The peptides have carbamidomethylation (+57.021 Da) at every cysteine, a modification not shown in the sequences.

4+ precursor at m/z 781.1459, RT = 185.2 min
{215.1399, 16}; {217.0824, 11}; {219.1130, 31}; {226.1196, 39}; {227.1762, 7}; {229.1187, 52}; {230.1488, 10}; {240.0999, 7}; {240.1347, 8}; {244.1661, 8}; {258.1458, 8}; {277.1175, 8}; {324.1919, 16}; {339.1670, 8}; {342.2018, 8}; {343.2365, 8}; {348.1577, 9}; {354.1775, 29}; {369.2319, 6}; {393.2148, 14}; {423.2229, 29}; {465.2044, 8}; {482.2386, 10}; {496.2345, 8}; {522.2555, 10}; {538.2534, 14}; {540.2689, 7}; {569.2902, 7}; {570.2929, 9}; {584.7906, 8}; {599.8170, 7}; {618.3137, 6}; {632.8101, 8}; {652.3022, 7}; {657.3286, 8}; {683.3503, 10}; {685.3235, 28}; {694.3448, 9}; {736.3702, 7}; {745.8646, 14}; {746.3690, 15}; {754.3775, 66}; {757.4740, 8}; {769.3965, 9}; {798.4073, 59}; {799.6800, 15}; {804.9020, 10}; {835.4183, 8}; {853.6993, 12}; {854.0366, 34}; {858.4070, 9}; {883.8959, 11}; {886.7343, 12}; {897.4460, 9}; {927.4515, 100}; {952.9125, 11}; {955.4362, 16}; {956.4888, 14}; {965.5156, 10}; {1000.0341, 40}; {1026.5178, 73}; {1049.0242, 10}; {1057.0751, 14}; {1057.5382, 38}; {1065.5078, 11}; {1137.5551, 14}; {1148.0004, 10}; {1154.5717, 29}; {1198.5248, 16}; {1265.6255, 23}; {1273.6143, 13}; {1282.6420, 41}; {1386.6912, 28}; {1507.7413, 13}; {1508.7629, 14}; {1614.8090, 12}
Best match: EVLSEPWRLSTSQTPQQQVELFDFEK - 90%
PTMs: none
Error: +4.5 ppm
Intensity explained: 55%
Cleavages seen: 12 of 25
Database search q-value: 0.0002
Species: Mus musculus
Interpreted peaks:
217.0824 → int SE
226.1196 → int PQ
229.1187 → b2
258.1458 → y2-H2O
277.1175 → int FE
324.1919 → b3-H2O
342.2018 → b3
354.1775 → int PQQ
423.2229 → y3
482.2386 → int PQQQ
538.2534 → y4
540.2689 → b5-H2O
632.8101 → y10-H2O 2+
685.3235 → y5
745.8646 → y12-NH3 2+
746.3690 → y12-NH3 2+ isotope
754.3775 → y12 2+
798.4073 → y6
804.9020 → y13 2+
927.4515 → y7
1026.5178 → y8
1137.5551 → y9-NH3
1154.5717 → y9
1265.6255 → y10-NH3
1282.6420 → y10
1507.7413 → y12
1614.8090 → b14

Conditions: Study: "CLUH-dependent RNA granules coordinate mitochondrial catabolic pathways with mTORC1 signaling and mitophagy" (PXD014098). The sample was obtained from Mus musculus. Recorded for this sample: material: primary hepatocytes; genotype: liver-specific Cluh knockout. Enzyme used for proteolysis: trypsin. Instrument used: Q Exactive. Fragmentation used: HCD.